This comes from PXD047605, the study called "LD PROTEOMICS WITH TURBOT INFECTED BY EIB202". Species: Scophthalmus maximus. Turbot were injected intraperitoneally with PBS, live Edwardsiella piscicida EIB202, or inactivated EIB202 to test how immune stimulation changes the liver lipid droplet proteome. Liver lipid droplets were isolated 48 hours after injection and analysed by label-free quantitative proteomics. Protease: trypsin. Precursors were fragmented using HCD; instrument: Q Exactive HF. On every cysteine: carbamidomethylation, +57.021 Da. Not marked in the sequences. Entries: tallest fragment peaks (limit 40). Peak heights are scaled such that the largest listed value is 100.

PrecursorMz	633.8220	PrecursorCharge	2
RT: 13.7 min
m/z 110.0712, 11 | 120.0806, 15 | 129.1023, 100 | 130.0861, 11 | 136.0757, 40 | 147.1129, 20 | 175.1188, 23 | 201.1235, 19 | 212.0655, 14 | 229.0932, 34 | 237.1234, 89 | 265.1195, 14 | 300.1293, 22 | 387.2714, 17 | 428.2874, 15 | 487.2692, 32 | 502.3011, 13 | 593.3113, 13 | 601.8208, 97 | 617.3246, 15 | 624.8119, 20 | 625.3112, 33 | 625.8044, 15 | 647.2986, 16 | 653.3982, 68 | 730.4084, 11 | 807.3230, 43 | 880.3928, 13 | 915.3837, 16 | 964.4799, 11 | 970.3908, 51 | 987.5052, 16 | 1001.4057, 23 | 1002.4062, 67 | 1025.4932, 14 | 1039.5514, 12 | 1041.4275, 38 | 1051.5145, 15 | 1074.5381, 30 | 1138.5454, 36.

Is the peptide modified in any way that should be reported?
Yes. Modification list: oxidation on M5.

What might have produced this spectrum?
KSSSM(+15.99)LDDVIR (firm)

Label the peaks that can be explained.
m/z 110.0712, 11 ? | 120.0806, 15 ? | 129.1023, 100 ? | 130.0861, 11 ? | 136.0757, 40 ? | 147.1129, 20 ? | 175.1188, 23 y1 | 201.1235, 19 ? | 212.0655, 14 ? | 229.0932, 34 ? | 237.1234, 89 ? | 265.1195, 14 ? | 300.1293, 22 ? | 387.2714, 17 y3 | 428.2874, 15 ? | 487.2692, 32 ? | 502.3011, 13 y4 | 593.3113, 13 ? | 601.8208, 97 parent-64^2 | 617.3246, 15 y5 | 624.8119, 20 parent-18^2 | 625.3112, 33 parent-17^2 | 625.8044, 15 ? | 647.2986, 16 ? | 653.3982, 68 ? | 730.4084, 11 y6 | 807.3230, 43 ? | 880.3928, 13 ? | 915.3837, 16 ? | 964.4799, 11 y8 | 970.3908, 51 ? | 987.5052, 16 y9-64 | 1001.4057, 23 ? | 1002.4062, 67 ? | 1025.4932, 14 ? | 1039.5514, 12 ? | 1041.4275, 38 ? | 1051.5145, 15 y9 | 1074.5381, 30 y10-64 | 1138.5454, 36 y10.

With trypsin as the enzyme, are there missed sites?
The missed-cleavage count is 1, with no cut after K1.

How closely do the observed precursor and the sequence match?
Using the theoretical m/z of 633.8216, one obtains an error of +0.7 ppm.

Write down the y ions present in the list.
y1, y3, y4, y5, y6, y8, y9 and y10.

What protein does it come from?
Fibrinogen C-terminal domain-containing protein (F2P81_010077, A0A6A4STC1), residues 169 to 179 (not unique: other genes encoding it, 2).